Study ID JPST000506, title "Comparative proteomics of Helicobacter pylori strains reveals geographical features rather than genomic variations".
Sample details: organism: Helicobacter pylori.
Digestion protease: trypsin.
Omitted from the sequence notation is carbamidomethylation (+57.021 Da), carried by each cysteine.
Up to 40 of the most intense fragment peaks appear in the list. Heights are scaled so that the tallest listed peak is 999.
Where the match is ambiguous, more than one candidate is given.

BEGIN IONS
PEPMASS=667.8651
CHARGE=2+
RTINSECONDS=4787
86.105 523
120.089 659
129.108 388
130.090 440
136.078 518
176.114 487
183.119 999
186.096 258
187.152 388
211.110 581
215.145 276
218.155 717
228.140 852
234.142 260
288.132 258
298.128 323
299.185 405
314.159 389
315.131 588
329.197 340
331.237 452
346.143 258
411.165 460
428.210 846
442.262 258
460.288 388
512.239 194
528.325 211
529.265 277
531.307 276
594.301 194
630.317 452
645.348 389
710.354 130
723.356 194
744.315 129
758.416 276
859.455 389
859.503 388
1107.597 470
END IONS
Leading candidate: LNFTTINAEIAK
Conf.: very high
Molecular formula: C60H99N15O19 | Calculated mass: 1333.7242 Da | Bonds covered: 8 of 11 | Observed mass: 1333.716 Da
Peak assignments: 130.090 y1-NH3 | 211.110 b2-NH3 | 218.155 y2 | 228.140 b2 | 315.131 int. NAE | 331.237 y3 | 442.262 y4-H2O | 460.288 y4 | 531.307 y5 | 645.348 y6 | 758.416 y7 | 859.503 y8 | 1107.597 y10